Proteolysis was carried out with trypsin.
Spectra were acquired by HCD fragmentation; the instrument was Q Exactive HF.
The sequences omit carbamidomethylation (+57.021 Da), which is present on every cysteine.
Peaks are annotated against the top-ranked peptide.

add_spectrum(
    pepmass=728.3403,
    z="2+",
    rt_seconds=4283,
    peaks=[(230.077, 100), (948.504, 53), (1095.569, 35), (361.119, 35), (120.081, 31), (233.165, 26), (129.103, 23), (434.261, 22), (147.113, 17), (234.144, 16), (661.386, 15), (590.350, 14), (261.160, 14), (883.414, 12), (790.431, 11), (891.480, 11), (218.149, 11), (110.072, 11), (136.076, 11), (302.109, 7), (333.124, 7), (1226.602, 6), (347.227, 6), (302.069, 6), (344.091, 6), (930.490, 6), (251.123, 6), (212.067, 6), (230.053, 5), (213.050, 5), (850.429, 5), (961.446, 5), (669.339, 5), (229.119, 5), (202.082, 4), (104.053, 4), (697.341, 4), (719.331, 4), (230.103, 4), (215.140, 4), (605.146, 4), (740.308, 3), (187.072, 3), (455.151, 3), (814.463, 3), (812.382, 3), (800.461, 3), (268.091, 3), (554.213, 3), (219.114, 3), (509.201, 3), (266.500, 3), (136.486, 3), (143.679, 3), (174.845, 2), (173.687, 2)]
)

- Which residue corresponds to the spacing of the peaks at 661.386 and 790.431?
  A difference of 129.045 is observed; it matches glutamate (E), residue mass 129.043.

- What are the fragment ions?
  104.053	imm(M)
120.081	imm(F)
129.103	y1-18
147.113	y1
202.082	a2
212.067	b2-18
213.050	b2-17
230.077	b2
234.144	y2
333.124	a3
344.091	b3-17
347.227	y3
361.119	b3
434.261	y4
590.350	y6
661.386	y7
719.331	parent-18^2
790.431	y8
891.480	y9
930.490	y10-18
948.504	y10
1095.569	y11
1226.602	y12

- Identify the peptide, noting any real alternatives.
  - DNMFGTEAGVSLSK (confident)

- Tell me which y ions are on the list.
  y1, y2, y3, y4, y6, y7, y8, y9, y10, y11 and y12.

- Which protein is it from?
  RAN GTPase-activating protein 2 (RANGAP2, Q9M651), residues 335 to 348 (shared; other genes: 1).

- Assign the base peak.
  m/z 230.077: b2, the first 2 residues (DN), charge 1+.